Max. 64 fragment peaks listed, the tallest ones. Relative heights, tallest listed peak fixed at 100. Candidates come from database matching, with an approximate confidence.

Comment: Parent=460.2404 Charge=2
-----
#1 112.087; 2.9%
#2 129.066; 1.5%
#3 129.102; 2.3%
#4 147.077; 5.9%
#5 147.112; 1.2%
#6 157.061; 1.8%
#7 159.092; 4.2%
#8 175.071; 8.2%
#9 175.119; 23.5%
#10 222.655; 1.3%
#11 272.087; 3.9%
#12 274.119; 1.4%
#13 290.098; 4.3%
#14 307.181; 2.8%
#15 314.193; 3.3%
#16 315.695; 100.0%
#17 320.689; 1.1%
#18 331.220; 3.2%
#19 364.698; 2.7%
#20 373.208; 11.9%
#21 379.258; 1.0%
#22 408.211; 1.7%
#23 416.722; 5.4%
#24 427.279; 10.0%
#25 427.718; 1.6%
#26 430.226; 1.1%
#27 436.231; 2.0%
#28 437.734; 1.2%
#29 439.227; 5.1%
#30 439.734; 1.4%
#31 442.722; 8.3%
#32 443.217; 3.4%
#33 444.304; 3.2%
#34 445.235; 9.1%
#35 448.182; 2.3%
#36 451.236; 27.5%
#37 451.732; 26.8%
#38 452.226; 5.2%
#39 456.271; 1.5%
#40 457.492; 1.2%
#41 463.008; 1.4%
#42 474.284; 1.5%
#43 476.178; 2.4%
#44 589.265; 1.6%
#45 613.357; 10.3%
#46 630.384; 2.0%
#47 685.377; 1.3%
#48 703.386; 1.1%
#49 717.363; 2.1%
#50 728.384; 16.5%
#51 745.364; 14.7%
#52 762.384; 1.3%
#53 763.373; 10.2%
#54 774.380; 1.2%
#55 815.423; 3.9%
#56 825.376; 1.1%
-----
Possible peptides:
  SSDWLRR (prob. 99%)
Calculated mass: 918.4672 Da; Explained intensity: 82%; Bond coverage: 6 of 6; Measured neutral mass: 918.466 Da
Peak assignments: 175.119 is y1, 331.220 is y2, 444.304 is y3, 630.384 is y4, 315.695 is y4++, 373.208 is y5++, 416.722 is y6++, 175.071 is b2, 290.098 is b3, 476.178 is b4, 589.265 is b5, 745.364 is b6, 314.193 is y2-NH3, 427.279 is y3-NH3, 613.357 is y4-NH3, 307.181 is y4-NH3++, 728.384 is y5-NH3, 364.698 is y5-NH3++, 815.423 is y6-NH3, 408.211 is y6-NH3++, 157.061 is b2-H2O, 272.087 is b3-H2O, 147.077 is a2, 448.182 is a4, 717.363 is a6, 451.236 is parent-H2O++, 451.732 is parent-NH3++, 456.271 is int WLR, 112.087 is Imm-R-NH3, 159.092 is Imm-W

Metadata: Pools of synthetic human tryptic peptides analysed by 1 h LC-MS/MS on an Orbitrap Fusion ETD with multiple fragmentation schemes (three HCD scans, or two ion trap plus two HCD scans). Recorded for this sample: run type: standard. Fragmentation used: HCD. These are synthetic peptides, not a digest.